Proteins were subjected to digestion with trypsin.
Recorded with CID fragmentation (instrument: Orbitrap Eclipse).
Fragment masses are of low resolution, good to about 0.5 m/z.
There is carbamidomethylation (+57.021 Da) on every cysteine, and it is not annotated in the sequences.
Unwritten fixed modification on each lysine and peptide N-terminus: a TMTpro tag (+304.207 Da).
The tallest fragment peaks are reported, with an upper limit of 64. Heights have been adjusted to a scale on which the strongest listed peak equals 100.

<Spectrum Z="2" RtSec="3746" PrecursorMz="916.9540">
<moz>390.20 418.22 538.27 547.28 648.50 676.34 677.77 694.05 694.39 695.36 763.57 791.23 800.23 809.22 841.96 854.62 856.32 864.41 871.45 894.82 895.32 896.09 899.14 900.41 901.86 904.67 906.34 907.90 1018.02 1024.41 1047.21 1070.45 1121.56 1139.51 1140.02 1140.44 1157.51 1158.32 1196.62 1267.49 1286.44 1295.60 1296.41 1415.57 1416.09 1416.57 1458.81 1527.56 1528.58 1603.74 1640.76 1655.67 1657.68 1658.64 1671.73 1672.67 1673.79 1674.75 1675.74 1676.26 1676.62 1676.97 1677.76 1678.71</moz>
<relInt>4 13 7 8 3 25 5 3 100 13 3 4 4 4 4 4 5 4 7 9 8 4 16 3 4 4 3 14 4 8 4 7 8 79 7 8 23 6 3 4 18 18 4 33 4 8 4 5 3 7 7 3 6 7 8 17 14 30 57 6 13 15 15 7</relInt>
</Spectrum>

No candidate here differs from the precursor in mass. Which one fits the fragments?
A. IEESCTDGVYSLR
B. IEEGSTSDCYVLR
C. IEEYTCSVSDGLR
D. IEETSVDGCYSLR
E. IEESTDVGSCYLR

It's A: IEESCTDGVYSLR.

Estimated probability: 99%
Ions assigned: 694.39 = y6, 1139.51 = b7, 1415.57 = y12, 676.34 = b3, 1157.51 = y10, 1286.44 = y11, 1295.60 = b9, 907.90 = precursor-H2O++, 418.22 = b1, 695.36 = y6 isotope, 1024.41 = b6, 547.28 = b2, 1121.56 = b7-H2O, 895.32 = a5, 1070.45 = y9, 1658.64 = b12, 1640.76 = b12-H2O, 538.27 = y4, 1158.32 = y10 isotope, 1527.56 = b11-H2O, 390.20 = a1, 1296.41 = b9 isotope, 906.34 = b5-NH3, 1196.62 = b8, 1528.58 = b11-H2O isotope